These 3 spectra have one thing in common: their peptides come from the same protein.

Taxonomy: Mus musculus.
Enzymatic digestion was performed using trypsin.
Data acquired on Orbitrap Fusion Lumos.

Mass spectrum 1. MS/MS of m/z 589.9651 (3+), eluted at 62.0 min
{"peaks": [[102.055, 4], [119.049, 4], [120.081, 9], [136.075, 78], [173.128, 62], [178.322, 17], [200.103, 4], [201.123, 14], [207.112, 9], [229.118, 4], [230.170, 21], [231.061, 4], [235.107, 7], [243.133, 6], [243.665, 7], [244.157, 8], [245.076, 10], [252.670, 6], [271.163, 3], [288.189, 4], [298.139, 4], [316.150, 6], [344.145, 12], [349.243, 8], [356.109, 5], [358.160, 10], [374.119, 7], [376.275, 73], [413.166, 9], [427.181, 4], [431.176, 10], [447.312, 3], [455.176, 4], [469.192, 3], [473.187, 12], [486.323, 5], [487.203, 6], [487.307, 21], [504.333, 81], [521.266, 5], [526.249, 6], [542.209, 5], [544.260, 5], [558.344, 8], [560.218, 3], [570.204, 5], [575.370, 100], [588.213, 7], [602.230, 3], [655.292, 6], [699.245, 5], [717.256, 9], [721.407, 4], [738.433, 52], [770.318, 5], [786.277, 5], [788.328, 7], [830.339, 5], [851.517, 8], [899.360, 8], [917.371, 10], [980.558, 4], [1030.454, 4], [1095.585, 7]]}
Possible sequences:
1. SIDDLEDELYAQK[+229.1629] (99%)
Fragment assignments:
  102.055 Imm-E
  136.075 Imm-Y
  173.128 a2
  200.103 internal-AQ
  201.123 b2
  207.112 internal-YA-CO
  229.118 internal-ID
  230.170 cleaved tag
  231.061 internal-DD
  235.107 internal-YA
  243.133 internal-LE
  244.157 y2-NH3++
  245.076 internal-ED
  252.670 y2++
  288.189 y3++
  298.139 b3-H2O
  316.150 b3
  344.145 internal-IDD
  356.109 internal-EDE-H2O
  358.160 internal-DLE
  374.119 internal-EDE
  376.275 y1
  413.166 b4-H2O
  431.176 b4
  473.187 internal-DDLE
  486.323 y2-H2O
  487.203 internal-LEDE
  487.307 y2-NH3
  504.333 y2
  526.249 b5-H2O
  544.260 b5
  558.344 y3-NH3
  575.370 y3
  655.292 b6-H2O
  721.407 y4-NH3
  738.433 y4
  770.318 b7-H2O
  788.328 b7
  851.517 y5
  899.360 b8-H2O
  917.371 b8
  980.558 y6
  1030.454 b9
  1095.585 y7

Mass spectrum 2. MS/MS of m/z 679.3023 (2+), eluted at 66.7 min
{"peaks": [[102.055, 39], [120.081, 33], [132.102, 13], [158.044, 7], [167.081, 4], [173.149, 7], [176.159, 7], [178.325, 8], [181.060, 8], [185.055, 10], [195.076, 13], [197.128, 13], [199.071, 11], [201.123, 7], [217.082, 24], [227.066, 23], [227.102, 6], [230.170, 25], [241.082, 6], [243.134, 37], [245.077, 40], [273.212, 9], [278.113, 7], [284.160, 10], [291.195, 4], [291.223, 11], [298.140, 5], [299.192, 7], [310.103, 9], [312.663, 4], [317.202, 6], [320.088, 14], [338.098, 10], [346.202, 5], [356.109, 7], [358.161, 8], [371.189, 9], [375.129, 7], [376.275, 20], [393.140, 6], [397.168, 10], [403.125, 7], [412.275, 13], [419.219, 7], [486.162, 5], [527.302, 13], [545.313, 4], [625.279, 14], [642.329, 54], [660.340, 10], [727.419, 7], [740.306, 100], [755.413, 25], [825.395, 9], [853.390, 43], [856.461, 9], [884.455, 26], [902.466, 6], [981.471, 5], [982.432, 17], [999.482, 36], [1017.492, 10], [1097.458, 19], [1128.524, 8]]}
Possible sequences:
1. [+229.1629]-S[+79.9663]IDDLEDEL (99%)
Fragment assignments:
  102.055 Imm-E
  132.102 y1
  217.082 internal-ED-CO
  227.066 internal-ED-H2O
  230.170 cleaved tag
  243.134 y2-H2O
  245.077 internal-ED
  358.161 y3-H2O
  397.168 b1
  412.275 b2-H3PO4
  527.302 b3-H3PO4
  625.279 b3
  642.329 b4-H3PO4
  740.306 b4
  755.413 b5-H3PO4
  825.395 a5
  853.390 b5
  884.455 b6-H3PO4
  982.432 b6
  999.482 b7-H3PO4
  1097.458 b7
  1128.524 b8-H3PO4

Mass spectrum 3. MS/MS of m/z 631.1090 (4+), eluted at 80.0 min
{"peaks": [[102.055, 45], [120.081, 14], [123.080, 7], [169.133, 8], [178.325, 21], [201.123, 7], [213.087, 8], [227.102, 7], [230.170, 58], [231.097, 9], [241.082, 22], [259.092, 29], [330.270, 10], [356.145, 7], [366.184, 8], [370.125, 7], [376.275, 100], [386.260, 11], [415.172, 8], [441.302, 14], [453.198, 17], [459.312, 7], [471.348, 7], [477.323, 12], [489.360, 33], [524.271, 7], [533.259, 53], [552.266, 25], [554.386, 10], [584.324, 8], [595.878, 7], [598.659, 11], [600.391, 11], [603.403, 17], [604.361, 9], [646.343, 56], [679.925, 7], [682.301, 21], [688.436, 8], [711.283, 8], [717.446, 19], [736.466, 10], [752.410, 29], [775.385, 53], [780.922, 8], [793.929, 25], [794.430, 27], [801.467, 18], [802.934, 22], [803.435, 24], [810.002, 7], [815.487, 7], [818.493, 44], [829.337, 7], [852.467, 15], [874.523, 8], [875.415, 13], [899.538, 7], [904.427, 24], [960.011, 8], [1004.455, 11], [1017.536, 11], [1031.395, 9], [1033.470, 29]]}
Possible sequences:
1. [+229.1629]-CAELEEELK[+229.1629]TVTNNLK[+229.1629] (99%)
Fragment assignments:
  102.055 Imm-E
  201.123 internal-TV
  230.170 cleaved tag
  231.097 internal-EE-CO
  241.082 internal-EE-H2O
  259.092 internal-EE
  376.275 y1
  441.302 internal-K[+229.1629]T-H2O
  459.312 internal-K[+229.1629]T
  471.348 y2-H2O
  489.360 y2
  533.259 b3
  600.391 internal-ELK[+229.1629]
  603.403 y3
  646.343 b4
  679.925 y8-NH3++
  688.436 y8++
  717.446 y4
  736.466 y9-NH3++
  752.410 b9++
  775.385 b5
  793.929 b10-H2O++
  794.430 b10-H2O++ isotope
  801.467 y5-NH3
  802.934 b10++
  803.435 b10++ isotope
  818.493 y5
  852.467 b11++
  904.427 b6
  960.011 b13++
  1033.470 b7

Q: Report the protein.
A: Tropomyosin alpha-1 chain (Tpm1, P58771).

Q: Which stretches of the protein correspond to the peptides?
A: CAELEEELKTVTNNLK (190-205), SIDDLEDEL (252-260), SIDDLEDELYAQK (252-264).

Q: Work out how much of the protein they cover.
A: The sequence coverage is 29 of 284 residues, equal to 10%.